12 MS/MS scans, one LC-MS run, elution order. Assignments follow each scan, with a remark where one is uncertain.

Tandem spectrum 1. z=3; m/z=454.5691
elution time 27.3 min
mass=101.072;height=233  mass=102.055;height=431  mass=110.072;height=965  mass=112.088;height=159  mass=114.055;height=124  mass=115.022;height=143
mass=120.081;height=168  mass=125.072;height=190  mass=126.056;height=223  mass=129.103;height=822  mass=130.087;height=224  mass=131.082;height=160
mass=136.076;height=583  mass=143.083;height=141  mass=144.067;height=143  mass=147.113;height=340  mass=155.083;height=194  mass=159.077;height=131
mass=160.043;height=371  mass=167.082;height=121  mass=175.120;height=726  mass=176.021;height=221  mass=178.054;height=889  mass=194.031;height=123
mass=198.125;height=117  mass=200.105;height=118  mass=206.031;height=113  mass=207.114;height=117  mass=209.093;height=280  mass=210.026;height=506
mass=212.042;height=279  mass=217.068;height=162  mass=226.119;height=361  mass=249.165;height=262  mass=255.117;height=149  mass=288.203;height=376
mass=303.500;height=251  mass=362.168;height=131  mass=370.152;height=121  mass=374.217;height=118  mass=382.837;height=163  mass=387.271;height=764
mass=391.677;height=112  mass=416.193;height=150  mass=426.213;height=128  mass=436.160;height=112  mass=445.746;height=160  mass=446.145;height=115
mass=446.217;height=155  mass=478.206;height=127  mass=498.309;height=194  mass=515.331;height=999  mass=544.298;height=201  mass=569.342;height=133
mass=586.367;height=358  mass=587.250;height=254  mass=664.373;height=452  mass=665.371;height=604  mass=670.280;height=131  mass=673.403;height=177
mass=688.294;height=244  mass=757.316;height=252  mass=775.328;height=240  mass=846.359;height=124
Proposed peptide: GEREDTSAQVIR isolated at M+1
Est. probability: 99%
Peak labels: y1+ at 175.120 | y2+ at 288.203 | y3+ at 387.271 | y4+ at 515.331 | y5+ at 586.367 | y6+ at 673.403 | b5+ at 587.250 | b6+ at 688.294 | b7+ at 775.328 | b8+ at 846.359 | y4-NH3+ at 498.309 | y5-NH3+ at 569.342 | b6-H2O+ at 670.280 | b7-H2O+ at 757.316 | a2+ at 159.077 | imm(Q) at 101.072 | imm(E) at 102.055 | imm(R-NH3) at 112.088

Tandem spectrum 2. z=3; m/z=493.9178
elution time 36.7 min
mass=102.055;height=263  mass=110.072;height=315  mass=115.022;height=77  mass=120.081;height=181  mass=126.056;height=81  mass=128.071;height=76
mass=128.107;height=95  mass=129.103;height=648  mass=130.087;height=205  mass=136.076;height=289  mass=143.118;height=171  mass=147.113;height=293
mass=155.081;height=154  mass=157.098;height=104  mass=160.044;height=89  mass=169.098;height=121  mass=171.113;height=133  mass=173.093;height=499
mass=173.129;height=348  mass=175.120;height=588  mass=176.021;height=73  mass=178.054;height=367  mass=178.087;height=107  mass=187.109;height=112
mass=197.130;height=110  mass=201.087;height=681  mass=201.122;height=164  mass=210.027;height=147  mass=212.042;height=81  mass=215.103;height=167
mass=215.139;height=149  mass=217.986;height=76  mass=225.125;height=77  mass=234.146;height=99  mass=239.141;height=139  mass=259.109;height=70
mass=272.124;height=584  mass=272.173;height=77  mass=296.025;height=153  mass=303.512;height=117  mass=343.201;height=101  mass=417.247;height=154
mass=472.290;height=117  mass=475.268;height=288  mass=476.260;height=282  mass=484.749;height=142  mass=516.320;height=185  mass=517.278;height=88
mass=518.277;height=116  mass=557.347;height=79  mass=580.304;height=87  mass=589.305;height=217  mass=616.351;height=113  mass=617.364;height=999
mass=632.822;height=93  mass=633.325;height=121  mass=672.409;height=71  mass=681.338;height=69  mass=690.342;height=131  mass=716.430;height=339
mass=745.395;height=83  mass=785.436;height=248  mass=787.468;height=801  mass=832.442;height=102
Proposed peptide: VDSPDKTFHFASK isolated at M+1
Est. probability: 65%
Other possibilities: another sequence or form 35%
Peak labels: y1+ at 147.113 | y2+ at 234.146 | y5+ at 589.305 | y11++ at 632.822 | y12++ at 690.342 | b2+ at 215.103 | y1-H2O+ at 129.103 | y1-NH3+ at 130.087 | y10-H2O++ at 580.304 | y12-H2O++ at 681.338 | a2+ at 187.109 | imm(H) at 110.072 | imm(F) at 120.081 | y11++ isotope at 633.325

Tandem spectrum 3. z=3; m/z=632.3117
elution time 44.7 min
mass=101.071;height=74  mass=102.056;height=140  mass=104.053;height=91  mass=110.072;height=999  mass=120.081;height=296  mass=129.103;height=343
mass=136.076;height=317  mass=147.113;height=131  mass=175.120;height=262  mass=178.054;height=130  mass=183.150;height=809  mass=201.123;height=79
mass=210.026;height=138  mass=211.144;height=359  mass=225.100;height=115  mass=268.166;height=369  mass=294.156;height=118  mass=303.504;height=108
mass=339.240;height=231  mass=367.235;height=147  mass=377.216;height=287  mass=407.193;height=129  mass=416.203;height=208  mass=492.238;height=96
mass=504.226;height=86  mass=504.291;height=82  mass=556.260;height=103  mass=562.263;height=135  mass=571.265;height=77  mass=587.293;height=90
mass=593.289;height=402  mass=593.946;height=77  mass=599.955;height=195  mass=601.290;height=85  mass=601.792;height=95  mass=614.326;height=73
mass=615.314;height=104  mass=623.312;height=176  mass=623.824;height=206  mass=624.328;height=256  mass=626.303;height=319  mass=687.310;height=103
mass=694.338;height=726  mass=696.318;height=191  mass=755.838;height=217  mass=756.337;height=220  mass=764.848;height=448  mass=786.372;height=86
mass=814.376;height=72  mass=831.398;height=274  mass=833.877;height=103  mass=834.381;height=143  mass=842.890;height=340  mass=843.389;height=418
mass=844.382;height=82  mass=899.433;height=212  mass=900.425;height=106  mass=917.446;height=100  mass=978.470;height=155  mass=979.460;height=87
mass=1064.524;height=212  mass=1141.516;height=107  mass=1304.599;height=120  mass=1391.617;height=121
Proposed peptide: PLGVHSYYFHTTDTTR
Est. probability: 99%
Specificity: one end was not made by the enzyme
Peak labels: y1+ at 175.120 | y3+ at 377.216 | y4+ at 492.238 | y5+ at 593.289 | y6+ at 694.338 | y7+ at 831.398 | y7++ at 416.203 | y8+ at 978.470 | y9+ at 1141.516 | y9++ at 571.265 | y10+ at 1304.599 | y11+ at 1391.617 | y11++ at 696.318 | y12++ at 764.848 | y13++ at 814.376 | y14++ at 842.890 | y15++ at 899.433 | y15+++ at 599.955 | b2+ at 211.144 | b3+ at 268.166 | b4+ at 367.235 | b5+ at 504.291 | b8+ at 917.446 | b9+ at 1064.524 | b10++ at 601.290 | y7-H2O++ at 407.193 | y9-H2O++ at 562.263 | y11-H2O++ at 687.310 | y12-H2O++ at 755.838 | y12-NH3++ at 756.337 | y14-H2O++ at 833.877 | y14-NH3++ at 834.381 | a2+ at 183.150 | a4+ at 339.240 | p-H2O+++ at 626.303 | internal HS at 225.100 | internal GVH at 294.156 | imm(H) at 110.072 | imm(F) at 120.081 | imm(Y) at 136.076 | b10++ isotope at 601.792 | y14++ isotope at 843.389

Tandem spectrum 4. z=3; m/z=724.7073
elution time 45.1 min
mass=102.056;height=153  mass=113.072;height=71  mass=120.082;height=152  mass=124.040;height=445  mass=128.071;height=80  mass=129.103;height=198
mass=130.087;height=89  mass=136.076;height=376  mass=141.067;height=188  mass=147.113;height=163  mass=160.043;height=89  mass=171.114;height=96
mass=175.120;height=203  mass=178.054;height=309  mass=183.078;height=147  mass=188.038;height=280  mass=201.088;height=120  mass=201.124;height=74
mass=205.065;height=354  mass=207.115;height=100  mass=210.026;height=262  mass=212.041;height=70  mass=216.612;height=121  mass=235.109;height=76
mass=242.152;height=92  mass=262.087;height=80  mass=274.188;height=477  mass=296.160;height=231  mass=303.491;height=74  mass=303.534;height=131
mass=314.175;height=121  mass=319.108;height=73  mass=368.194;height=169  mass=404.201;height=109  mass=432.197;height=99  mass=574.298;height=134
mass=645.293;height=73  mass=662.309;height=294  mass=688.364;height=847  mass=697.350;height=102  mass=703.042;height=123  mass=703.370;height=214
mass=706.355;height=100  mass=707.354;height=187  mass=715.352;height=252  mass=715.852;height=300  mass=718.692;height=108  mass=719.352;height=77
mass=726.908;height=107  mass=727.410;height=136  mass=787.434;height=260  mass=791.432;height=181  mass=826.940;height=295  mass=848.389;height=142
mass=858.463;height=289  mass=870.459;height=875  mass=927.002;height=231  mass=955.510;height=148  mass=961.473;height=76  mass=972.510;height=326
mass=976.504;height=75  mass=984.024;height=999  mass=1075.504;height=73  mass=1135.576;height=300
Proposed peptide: GM[Oxidation]GGLSAEERPVIGQVANDVR isolated at M+1
Est. probability: 99%
Peak labels: y1+ at 175.120 | y2+ at 274.188 | y5+ at 574.298 | y13++ at 726.908 | y14++ at 791.432 | y15++ at 826.940 | y16++ at 870.459 | y17++ at 927.002 | y18++ at 955.510 | y19++ at 984.024 | b2+ at 205.065 | b3+ at 262.087 | b4+ at 319.108 | b5+ at 432.197 | b2-CH4SO+ at 141.067 | b5-CH4SO+ at 368.194 | a5+ at 404.201 | p-CH4SO+++ at 703.042 | p-NH3+++ at 718.692 | imm(E) at 102.056 | y13++ isotope at 727.410

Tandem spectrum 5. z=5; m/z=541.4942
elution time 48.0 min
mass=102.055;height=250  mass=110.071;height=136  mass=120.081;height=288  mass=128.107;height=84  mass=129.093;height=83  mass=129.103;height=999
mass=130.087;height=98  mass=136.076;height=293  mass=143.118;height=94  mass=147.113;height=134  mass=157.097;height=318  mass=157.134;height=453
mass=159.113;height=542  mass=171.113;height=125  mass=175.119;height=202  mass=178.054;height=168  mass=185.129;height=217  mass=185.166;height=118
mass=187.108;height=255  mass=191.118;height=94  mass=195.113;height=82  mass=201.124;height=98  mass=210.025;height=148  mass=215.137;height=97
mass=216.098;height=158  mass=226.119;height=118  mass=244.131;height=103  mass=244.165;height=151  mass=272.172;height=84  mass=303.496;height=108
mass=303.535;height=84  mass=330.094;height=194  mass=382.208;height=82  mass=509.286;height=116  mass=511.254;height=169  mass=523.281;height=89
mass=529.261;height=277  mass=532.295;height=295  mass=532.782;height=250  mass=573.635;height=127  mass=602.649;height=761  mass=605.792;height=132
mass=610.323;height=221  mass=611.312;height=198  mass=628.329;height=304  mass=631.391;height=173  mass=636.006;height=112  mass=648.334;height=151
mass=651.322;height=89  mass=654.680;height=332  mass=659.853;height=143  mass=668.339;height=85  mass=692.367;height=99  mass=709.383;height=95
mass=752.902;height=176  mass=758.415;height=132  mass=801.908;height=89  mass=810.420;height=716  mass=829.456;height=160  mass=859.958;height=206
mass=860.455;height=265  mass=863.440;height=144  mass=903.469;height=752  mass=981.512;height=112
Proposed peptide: ALNTEVLGVSVDSVHSHKAWINTPK isolated at M+1
Est. probability: 99%
Peak labels: y1+ at 147.113 | y2+ at 244.165 | y6+ at 758.415 | y7+ at 829.456 | y11++ at 659.853 | y12++ at 709.383 | y13++ at 752.902 | y14++ at 810.420 | y15++ at 859.958 | y15+++ at 573.635 | y16++ at 903.469 | y16+++ at 602.649 | y18++ at 981.512 | y18+++ at 654.680 | y19+++ at 692.367 | b2+ at 185.129 | b5+ at 529.261 | b6+ at 628.329 | y1-H2O+ at 129.103 | y1-NH3+ at 130.087 | y14-NH3++ at 801.908 | b4-H2O+ at 382.208 | b5-H2O+ at 511.254 | b6-H2O+ at 610.323 | b6-NH3+ at 611.312 | a2+ at 157.134 | internal LG-CO at 143.118 | internal GV at 157.097 | internal VS-CO at 159.113 | internal LG at 171.113 | internal VS at 187.108 | internal NT at 216.098 | imm(E) at 102.055 | imm(H) at 110.071 | y15++ isotope at 860.455

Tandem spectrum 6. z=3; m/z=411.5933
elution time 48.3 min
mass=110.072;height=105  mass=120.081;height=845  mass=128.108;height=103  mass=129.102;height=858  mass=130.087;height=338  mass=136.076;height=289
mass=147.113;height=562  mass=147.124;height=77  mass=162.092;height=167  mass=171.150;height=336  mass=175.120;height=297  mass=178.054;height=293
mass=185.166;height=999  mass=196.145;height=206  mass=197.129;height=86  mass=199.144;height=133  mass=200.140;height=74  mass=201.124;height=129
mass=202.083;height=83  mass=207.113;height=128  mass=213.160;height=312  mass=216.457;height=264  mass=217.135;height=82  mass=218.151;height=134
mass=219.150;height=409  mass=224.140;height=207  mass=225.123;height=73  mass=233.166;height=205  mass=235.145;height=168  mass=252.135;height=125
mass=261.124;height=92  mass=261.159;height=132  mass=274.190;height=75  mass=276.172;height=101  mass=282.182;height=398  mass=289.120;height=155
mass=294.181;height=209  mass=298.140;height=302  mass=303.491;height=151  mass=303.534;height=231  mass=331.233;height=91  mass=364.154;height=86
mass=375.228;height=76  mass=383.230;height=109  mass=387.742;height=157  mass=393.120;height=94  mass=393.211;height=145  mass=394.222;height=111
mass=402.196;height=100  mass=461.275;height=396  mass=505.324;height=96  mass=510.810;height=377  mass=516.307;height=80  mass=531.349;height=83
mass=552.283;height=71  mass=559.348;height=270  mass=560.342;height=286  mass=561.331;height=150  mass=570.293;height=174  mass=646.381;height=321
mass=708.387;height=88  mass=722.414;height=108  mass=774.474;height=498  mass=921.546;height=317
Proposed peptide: no confident match

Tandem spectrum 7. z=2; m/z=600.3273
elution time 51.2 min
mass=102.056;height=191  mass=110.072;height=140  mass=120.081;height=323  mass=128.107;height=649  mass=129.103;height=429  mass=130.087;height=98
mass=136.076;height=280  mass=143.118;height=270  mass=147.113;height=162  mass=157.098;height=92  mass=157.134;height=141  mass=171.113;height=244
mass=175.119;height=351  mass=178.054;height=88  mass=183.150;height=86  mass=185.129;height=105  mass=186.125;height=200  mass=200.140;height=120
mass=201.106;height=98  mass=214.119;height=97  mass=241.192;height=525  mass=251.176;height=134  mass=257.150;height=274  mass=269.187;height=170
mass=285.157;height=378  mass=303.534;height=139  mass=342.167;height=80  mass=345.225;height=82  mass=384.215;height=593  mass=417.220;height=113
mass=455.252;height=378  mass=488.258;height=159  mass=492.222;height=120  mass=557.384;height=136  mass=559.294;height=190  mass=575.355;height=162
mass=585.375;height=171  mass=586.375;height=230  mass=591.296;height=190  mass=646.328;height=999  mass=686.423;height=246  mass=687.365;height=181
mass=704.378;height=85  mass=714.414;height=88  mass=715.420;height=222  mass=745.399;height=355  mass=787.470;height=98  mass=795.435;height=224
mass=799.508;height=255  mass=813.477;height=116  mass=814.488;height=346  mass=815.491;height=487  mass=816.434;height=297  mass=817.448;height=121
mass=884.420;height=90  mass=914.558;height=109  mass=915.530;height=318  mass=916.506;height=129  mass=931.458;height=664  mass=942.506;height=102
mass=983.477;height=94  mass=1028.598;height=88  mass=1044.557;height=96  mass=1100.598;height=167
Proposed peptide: [Acetyl]-LLDAVSAAGANR
Est. probability: 85%
Other possibilities: another sequence or form 15%
Peak labels: y1+ at 175.119 | y4+ at 417.220 | y5+ at 488.258 | y6+ at 559.294 | y7+ at 646.328 | y8+ at 745.399 | y9+ at 816.434 | y10+ at 931.458 | y11+ at 1044.557 | b2+ at 269.187 | b3+ at 384.215 | b4+ at 455.252 | b2-H2O+ at 251.176 | a1+ at 128.107 | a2+ at 241.192

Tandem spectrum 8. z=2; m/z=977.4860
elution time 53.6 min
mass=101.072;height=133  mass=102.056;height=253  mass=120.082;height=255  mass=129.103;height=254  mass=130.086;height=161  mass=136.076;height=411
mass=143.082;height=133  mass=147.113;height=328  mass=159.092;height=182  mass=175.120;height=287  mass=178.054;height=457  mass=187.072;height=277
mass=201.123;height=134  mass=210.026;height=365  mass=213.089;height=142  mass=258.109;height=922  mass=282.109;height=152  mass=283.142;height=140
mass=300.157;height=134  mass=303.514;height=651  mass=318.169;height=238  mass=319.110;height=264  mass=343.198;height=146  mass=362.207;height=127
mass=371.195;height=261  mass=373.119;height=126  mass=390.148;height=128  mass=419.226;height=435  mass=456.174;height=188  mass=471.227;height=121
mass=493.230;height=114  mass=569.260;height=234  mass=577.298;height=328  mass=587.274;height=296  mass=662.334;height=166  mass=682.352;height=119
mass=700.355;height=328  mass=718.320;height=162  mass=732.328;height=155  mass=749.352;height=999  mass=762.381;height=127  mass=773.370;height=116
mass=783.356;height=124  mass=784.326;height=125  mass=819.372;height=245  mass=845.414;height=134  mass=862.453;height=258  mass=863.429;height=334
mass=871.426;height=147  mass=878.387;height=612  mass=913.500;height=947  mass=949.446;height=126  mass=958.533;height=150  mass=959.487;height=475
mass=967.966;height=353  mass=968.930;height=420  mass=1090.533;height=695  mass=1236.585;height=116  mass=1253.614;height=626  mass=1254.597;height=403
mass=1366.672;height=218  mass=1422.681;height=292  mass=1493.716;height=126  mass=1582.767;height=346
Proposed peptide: DAAISELYIVEGDSAGGSAK isolated at M+1
Est. probability: 99%
Peak labels: y1+ at 147.113 | y4+ at 362.207 | y5+ at 419.226 | y7+ at 577.298 | y9+ at 749.352 | y10+ at 878.387 | y12+ at 1090.533 | y13+ at 1253.614 | y14+ at 1366.672 | y16+ at 1582.767 | b2+ at 187.072 | b3+ at 258.109 | b4+ at 371.195 | b6+ at 587.274 | b7+ at 700.355 | b8+ at 863.429 | y1-H2O+ at 129.103 | y1-NH3+ at 130.086 | y2-NH3+ at 201.123 | y9-NH3+ at 732.328 | y13-NH3+ at 1236.585 | b6-H2O+ at 569.260 | b7-H2O+ at 682.352 | b8-H2O+ at 845.414 | a4+ at 343.198 | p-H2O++ at 967.966 | internal AA at 143.082 | internal SELY at 493.230 | imm(E) at 102.056 | imm(Y) at 136.076

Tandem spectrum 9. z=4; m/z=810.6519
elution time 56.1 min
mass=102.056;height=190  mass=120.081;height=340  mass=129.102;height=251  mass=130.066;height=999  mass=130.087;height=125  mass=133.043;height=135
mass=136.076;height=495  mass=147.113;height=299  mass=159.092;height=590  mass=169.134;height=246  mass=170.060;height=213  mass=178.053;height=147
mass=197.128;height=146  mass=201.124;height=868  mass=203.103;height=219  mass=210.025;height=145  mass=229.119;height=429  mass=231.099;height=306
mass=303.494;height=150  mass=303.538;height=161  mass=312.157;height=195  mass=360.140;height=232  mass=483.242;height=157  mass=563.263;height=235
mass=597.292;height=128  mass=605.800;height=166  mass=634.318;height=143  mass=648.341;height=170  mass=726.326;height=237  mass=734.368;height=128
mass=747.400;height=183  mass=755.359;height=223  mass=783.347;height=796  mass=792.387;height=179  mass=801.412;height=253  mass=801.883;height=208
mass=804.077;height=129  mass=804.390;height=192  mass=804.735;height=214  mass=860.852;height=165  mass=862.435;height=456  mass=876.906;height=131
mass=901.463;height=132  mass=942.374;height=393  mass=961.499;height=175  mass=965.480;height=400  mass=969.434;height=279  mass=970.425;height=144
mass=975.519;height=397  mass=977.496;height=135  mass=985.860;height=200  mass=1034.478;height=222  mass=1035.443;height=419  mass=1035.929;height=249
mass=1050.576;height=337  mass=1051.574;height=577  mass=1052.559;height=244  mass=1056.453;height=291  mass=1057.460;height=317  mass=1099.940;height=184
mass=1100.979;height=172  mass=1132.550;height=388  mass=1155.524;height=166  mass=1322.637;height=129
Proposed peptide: DIVDKYQIPIDSINTMADLEPW[Dioxidation]M[Oxidation]EKVK
Est. probability: 30%
Other possibilities: another sequence or form 70%
Peak labels: y1+ at 147.113 | y7+ at 965.480 | y7++ at 483.242 | y10+ at 1322.637 | b2+ at 229.119 | b6+ at 734.368 | b7+ at 862.435 | b8+ at 975.519 | y1-H2O+ at 129.102 | y1-NH3+ at 130.087 | a2+ at 201.124 | imm(E) at 102.056 | imm(Y) at 136.076 | imm(W) at 159.092

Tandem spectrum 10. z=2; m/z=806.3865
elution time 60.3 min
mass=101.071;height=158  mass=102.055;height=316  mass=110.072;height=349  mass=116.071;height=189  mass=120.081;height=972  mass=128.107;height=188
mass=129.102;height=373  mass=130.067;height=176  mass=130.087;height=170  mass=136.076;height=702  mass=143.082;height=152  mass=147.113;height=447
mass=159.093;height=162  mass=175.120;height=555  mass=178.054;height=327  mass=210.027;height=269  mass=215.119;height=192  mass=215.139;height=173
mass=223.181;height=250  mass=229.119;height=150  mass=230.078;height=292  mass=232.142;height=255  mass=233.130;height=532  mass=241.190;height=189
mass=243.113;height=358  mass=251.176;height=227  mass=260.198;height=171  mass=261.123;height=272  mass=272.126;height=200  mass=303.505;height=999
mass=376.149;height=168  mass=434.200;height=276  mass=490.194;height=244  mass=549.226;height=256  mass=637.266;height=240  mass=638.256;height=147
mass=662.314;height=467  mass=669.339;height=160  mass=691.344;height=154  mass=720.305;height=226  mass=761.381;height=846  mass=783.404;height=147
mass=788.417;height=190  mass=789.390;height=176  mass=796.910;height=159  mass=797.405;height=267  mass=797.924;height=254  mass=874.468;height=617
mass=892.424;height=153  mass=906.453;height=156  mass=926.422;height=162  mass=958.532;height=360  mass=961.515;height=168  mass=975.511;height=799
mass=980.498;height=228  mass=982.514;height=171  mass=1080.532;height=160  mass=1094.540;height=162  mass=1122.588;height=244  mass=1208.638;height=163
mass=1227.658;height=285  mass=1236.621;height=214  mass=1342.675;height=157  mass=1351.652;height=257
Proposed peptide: [Acetyl]-AFDNFTIVIDSDGR
Est. probability: 85%
Other possibilities: another sequence or form 15%
Peak labels: y1+ at 175.120 | y2+ at 232.142 | y4+ at 434.200 | y5+ at 549.226 | y6+ at 662.314 | y7+ at 761.381 | y8+ at 874.468 | y9+ at 975.511 | y10+ at 1122.588 | y11+ at 1236.621 | y12+ at 1351.652 | b2+ at 261.123 | b3+ at 376.149 | b4+ at 490.194 | b5+ at 637.266 | b2-H2O+ at 243.113 | b6-H2O+ at 720.305 | a2+ at 233.130 | internal TI at 215.139 | internal ID at 229.119 | internal DN at 230.078 | imm(F) at 120.081

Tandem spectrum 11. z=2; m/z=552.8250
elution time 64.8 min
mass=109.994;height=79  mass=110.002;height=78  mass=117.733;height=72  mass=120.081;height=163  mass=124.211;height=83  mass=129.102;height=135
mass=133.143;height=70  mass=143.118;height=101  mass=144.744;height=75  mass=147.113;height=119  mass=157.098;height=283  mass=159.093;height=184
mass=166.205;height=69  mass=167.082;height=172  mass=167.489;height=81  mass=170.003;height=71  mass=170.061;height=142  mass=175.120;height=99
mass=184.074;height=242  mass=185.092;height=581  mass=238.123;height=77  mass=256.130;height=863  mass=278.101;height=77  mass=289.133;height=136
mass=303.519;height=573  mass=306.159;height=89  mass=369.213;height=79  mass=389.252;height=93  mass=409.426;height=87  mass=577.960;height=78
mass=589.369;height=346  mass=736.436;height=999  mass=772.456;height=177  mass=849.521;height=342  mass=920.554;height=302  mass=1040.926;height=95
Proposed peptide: [Acetyl]-AAAIFSILTR
Est. probability: 85%
Other possibilities: another sequence or form 15%
Peak labels: y1+ at 175.120 | y3+ at 389.252 | y5+ at 589.369 | y6+ at 736.436 | y7+ at 849.521 | y8+ at 920.554 | b2+ at 185.092 | b3+ at 256.130 | b4+ at 369.213 | b2-H2O+ at 167.082 | a2+ at 157.098 | imm(F) at 120.081

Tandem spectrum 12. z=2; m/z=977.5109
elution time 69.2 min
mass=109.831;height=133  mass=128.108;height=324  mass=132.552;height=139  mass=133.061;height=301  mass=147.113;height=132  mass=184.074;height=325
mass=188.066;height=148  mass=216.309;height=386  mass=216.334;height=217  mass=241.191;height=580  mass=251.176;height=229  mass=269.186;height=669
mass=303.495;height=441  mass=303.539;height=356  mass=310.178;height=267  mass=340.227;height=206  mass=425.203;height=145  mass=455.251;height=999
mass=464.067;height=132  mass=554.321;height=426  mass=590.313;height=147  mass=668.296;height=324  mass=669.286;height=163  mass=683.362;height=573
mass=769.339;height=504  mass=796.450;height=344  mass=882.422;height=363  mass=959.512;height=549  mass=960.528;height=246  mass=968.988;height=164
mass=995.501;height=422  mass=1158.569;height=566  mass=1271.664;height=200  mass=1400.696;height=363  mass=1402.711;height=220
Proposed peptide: [Acetyl]-LLADVELYLLTGDADYK
Est. probability: 85%
Other possibilities: another sequence or form 15%
Peak labels: y1+ at 147.113 | y2+ at 310.178 | y3+ at 425.203 | y6+ at 668.296 | y7+ at 769.339 | y8+ at 882.422 | y9+ at 995.501 | y10+ at 1158.569 | y11+ at 1271.664 | y12+ at 1400.696 | b2+ at 269.186 | b3+ at 340.227 | b4+ at 455.251 | b5+ at 554.321 | b6+ at 683.362 | b7+ at 796.450 | b8+ at 959.512 | b2-H2O+ at 251.176 | a1+ at 128.108 | a2+ at 241.191 | p-NH3++ at 968.988

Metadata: Source organism: Cohnella sp. The proteins were cleaved with trypsin. Fragmentation was carried out by HCD, with Q Exactive HF as the instrument.